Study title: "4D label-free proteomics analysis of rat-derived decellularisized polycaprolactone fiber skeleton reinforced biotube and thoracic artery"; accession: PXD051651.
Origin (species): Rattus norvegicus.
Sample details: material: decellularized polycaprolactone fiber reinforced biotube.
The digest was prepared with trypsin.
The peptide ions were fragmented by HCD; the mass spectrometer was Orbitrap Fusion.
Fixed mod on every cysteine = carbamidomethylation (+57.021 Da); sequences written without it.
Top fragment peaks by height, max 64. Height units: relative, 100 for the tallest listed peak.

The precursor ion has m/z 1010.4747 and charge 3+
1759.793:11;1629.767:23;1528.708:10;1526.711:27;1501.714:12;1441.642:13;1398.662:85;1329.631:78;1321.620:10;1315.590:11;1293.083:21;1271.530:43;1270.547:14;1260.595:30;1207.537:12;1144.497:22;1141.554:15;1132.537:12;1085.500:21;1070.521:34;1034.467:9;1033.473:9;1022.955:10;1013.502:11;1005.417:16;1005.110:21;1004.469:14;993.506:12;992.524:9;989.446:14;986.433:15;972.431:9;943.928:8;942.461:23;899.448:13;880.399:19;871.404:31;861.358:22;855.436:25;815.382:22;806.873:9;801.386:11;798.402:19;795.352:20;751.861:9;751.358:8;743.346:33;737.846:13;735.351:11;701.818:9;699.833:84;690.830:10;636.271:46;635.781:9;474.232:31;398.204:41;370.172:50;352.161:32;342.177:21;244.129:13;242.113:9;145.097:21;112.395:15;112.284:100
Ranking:
- GPSGAPGPDGNKGEAGAVGAPGSAGASGPGGLP(ox)GER, 35%
- something else, 65%
Precursor neutral mass: 3028.402 Da
What each peak is:
* 474.23 = y4
* 798.40 = y8
* 855.44 = y9
* 942.46 = y10
* 1013.50 = y11
* 1070.52 = y12
* 1141.55 = y13
* 242.11 = b3
* 370.17 = b5
* 342.18 = y7-18^2
* 1321.62 = y31-18^2
* 352.16 = b5-18
* 701.82 = b17-18^2
* 1501.71 = b18-18
* 751.36 = b18-18^2
* 1629.77 = b20-18
* 815.38 = b20-18^2
* 1004.47 = precursor-18^3
* 751.86 = b18-18^2 M+1